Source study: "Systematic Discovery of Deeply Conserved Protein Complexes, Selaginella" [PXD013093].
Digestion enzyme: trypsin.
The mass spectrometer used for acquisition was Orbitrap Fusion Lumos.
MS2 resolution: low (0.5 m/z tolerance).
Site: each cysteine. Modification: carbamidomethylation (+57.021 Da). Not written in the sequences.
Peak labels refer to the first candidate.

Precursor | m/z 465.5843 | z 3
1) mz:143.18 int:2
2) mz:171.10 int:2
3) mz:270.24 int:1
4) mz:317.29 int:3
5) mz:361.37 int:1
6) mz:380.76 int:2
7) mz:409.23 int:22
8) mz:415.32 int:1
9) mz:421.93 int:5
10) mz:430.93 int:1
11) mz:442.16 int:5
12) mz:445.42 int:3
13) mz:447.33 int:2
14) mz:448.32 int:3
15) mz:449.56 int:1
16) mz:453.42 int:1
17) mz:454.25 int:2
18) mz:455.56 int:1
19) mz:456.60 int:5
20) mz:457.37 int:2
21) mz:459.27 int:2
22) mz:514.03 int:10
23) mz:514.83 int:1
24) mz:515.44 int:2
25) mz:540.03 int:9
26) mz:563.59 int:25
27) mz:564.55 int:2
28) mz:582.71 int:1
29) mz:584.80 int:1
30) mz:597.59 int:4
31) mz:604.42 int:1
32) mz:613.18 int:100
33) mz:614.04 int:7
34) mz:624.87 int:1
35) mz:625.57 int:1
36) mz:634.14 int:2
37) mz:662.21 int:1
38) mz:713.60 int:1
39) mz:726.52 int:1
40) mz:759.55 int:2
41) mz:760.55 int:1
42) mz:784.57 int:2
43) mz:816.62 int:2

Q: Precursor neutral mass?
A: 1393.731 Da = 3 × (m/z − 1.00728).

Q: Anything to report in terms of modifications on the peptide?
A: The answer is no.

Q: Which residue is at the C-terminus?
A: Lysine, symbol K.

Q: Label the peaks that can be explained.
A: [(613.18, "y11++"), (563.59, "y10++"), (409.23, "y11+++"), (514.03, "y9++"), (540.03, "b10++"), (442.16, "y12+++"), (445.42, "y8++"), (317.29, "y3"), (171.10, "b2")]

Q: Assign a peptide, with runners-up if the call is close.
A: AVVVHADRDDLGK (prob. 99%)

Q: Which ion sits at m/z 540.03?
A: Peak m/z 540.03 -> b10++: the first 10 residues (AVVVHADRDD), charge 2+.